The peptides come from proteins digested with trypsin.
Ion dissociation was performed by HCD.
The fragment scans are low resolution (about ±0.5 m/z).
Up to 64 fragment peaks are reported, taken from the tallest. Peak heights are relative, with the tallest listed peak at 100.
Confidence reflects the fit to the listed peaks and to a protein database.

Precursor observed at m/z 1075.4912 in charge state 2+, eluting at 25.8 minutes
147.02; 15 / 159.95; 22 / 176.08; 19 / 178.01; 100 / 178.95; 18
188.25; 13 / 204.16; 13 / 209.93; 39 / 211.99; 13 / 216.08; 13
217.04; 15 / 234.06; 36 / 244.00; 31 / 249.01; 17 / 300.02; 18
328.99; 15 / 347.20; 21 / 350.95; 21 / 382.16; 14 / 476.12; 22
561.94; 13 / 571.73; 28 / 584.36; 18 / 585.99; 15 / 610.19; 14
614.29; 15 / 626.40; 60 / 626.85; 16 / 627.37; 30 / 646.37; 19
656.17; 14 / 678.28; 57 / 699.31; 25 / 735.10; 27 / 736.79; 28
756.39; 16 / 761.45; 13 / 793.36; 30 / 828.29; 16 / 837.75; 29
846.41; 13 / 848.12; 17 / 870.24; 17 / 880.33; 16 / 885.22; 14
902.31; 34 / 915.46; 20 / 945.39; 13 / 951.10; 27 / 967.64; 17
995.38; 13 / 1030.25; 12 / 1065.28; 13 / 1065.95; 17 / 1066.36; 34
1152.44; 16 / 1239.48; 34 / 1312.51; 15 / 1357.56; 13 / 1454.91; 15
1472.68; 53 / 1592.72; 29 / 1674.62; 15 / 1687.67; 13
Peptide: KTSQLTDHSEETN(deam)SDELSK
Probability: 0.99
Theoretical neutral mass: 2148.9659 Da | Mass error: +0.9 ppm | Matched intensity: 34% | Cleavages seen: 9 of 18 | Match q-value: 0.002 | Residues the ladder does not order: K1-L5, T6-H8, E10-T12, S14-D15
Ion assignments: y1 147.02, y2-18 216.08, y2-17 217.04, y2 234.06, y3 347.20, y4 476.12, y6 678.28, b13^2 736.79, b7-18 756.39, y7 793.36, b16^2 902.31, p-18^2 1066.36, y10 1152.44, y11 1239.48, b12 1357.56, b13 1472.68, y14 1592.72, b15 1674.62, y15-18 1687.67